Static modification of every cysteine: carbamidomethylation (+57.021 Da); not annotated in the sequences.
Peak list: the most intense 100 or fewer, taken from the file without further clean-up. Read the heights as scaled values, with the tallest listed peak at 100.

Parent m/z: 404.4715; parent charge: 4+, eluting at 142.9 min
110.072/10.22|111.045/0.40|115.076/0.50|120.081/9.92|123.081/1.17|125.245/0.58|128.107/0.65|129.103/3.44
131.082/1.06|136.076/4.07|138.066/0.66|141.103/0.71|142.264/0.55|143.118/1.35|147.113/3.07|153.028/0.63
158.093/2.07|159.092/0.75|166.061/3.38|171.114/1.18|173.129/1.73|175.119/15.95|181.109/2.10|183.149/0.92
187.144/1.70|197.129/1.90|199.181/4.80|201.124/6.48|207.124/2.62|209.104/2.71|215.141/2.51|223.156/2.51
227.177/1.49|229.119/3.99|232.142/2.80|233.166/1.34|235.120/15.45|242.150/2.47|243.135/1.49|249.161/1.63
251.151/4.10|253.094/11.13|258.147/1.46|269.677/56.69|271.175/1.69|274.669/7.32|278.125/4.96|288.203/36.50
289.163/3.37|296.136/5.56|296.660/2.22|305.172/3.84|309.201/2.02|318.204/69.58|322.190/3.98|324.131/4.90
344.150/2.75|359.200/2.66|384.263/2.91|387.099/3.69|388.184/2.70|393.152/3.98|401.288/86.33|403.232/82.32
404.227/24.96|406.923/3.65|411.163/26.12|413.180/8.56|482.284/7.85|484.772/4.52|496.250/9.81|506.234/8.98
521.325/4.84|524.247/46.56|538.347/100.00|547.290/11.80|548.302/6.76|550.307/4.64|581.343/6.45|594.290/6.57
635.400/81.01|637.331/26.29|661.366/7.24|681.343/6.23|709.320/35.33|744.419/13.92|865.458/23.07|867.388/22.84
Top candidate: LSAHDLLDDPHLLR
Chance of being right: 99%
Other candidates: none found
Modified residues: none; Error: +2.7 ppm; Intensity explained: 64%; Cleavages seen: 8 of 13; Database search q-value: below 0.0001
Fragment assignments:
538.347 y4
401.288 y3
635.400 y5
318.204 y5^2
269.677 y4^2
524.247 b5
288.203 y2
637.331 b6
411.163 SAHD internal
175.119 y1
235.120 PH internal
253.094 HD internal
110.072 immonium H
496.250 a5
506.234 b5-H2O
201.124 b2
296.136 SAH internal
278.125 SAH-H2O internal
324.131 AHD internal
521.325 y4-NH3
199.181 LL-CO internal
251.151 HL internal
229.119 DL internal
384.263 y3-NH3
209.104 AH internal
207.124 PH-CO internal
223.156 HL-CO internal
181.109 AH-CO internal
158.093 y1-NH3
173.129 a2
271.175 y2-NH3
227.177 LL internal

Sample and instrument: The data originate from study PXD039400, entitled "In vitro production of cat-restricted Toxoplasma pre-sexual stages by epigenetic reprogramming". The study covers Homo sapiens and Toxoplasma gondii RH. Sample details: strain: RH AP2XII-1 mAID / AP2XI-2 mAID; material: infected human foreskin fibroblast cells; genotype: AP2XII-1 and AP2XI-2 conditional double knockdown (auxin-inducible degron); treatment: indole-3-acetic acid (AP2 depletion); time: 48 h; medium: DMEM with 10% fetal bovine serum. enzyme=trypsin. The measurements were made on Q Exactive HF.